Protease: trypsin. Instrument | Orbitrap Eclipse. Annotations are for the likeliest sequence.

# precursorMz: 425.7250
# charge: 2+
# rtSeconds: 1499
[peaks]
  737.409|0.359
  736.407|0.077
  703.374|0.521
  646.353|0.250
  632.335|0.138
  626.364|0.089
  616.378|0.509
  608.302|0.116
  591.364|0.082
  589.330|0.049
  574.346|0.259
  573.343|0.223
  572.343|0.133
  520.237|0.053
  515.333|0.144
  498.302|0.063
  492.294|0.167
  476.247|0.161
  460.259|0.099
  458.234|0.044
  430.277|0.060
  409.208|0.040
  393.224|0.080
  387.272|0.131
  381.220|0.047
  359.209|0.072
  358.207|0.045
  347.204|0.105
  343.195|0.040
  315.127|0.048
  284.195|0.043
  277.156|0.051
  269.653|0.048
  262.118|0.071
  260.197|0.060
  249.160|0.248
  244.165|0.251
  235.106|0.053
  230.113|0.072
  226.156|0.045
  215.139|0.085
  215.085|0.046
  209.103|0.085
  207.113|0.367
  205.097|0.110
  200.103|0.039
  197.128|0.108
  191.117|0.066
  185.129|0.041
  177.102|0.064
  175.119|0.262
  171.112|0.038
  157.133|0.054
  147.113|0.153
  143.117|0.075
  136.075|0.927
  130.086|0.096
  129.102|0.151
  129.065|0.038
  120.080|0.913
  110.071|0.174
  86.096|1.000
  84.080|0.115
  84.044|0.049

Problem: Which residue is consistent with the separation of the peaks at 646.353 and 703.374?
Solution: Observed 57.021, residue mass 57.021, matched to glycine (G).

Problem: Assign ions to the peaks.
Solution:
m/z 175.119: y1
m/z 347.204: y3
m/z 476.247: y4
m/z 589.330: y5
m/z 646.353: y6
m/z 703.374: y7
m/z 205.097: b2
m/z 262.118: b3
m/z 458.234: y4-H2O
m/z 230.113: y4-NH3^2+
m/z 177.102: a2
m/z 84.044: imm. E-H2O
m/z 86.096: imm. L/I
m/z 120.080: imm. F

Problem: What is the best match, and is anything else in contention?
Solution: FGGIETAR
Est. probability: 0.99
Next best: n/a